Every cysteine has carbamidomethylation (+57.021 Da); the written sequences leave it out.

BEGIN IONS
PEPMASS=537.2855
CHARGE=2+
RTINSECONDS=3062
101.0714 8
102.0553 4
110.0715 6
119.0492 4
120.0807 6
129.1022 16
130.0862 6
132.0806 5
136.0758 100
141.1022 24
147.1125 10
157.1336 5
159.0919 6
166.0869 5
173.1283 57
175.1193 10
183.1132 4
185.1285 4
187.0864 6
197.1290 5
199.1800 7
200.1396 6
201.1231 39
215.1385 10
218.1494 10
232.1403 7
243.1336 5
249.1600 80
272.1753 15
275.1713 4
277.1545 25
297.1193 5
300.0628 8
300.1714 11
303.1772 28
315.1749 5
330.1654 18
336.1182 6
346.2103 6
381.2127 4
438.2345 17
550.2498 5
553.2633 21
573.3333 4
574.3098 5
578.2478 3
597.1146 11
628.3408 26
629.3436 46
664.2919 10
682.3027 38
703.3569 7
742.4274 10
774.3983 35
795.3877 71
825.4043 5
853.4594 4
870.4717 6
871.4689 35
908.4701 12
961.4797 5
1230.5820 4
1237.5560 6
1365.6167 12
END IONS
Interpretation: LWAEEVAQK (0.90)
Calculated mass: 1072.5553 Da
Share of listed intensity explained: 13%
Cleavages seen: 6 of 8
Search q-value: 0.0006
Observed mass: 1072.556 Da
Residues the ladder does not order: L1-W2, E5-V6
Peak assignments: 101.0714: immonium Q, 102.0553: immonium E, 129.1022: y1-H2O+, 130.0862: y1-NH3+, 147.1125: y1+, 159.0919: immonium W, 272.1753: a2+, 275.1713: y2+, 300.1714: b2+, 346.2103: y3+, 574.3098: y5+, 703.3569: y6+, 774.3983: y7+

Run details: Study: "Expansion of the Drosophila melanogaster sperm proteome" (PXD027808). The sample is from Drosophila melanogaster. Recorded for this sample: strain: w1118; material: sperm from seminal vesicles; time: 7 days old; medium: cornmeal medium. enzyme=trypsin. Tandem mass spectra were obtained on Q Exactive.